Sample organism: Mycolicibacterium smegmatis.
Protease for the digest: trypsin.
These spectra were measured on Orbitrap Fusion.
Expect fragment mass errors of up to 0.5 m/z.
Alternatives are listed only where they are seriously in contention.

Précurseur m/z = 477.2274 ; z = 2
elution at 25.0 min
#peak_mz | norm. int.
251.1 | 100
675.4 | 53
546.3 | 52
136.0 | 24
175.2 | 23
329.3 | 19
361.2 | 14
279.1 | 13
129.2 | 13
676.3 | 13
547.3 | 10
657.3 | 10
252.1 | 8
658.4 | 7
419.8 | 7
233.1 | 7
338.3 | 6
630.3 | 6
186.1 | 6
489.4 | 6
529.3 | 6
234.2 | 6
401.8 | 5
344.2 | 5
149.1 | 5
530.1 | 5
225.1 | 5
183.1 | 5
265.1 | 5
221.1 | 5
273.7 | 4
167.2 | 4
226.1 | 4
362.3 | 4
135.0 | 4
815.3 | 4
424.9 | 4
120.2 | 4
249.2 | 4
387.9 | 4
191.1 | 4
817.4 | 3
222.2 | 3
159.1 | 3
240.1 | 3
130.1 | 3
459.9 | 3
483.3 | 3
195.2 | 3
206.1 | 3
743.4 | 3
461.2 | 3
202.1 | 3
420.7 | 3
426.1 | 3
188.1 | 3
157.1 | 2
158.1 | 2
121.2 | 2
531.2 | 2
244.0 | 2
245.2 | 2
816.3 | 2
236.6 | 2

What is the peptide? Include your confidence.
DYEGKWR
P(correct): 99%

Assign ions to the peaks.
mz,ion
251.1,a2
675.4,y5
546.3,y4
136.0,Y immonium
175.2,y1
329.3,y5-H2O²⁺
361.2,y2
279.1,b2
676.3,y5 isotope
547.3,y4 isotope
657.3,y5-H2O
489.4,y3
529.3,y4-NH3
344.2,y2-NH3
362.3,y2 isotope
159.1,W immonium

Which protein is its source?
Alkyl hydroperoxide reductase C (MSMEG_4891, A0R1V9), residues 42 to 48.

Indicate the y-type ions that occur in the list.
y1, y2, y3, y4 and y5.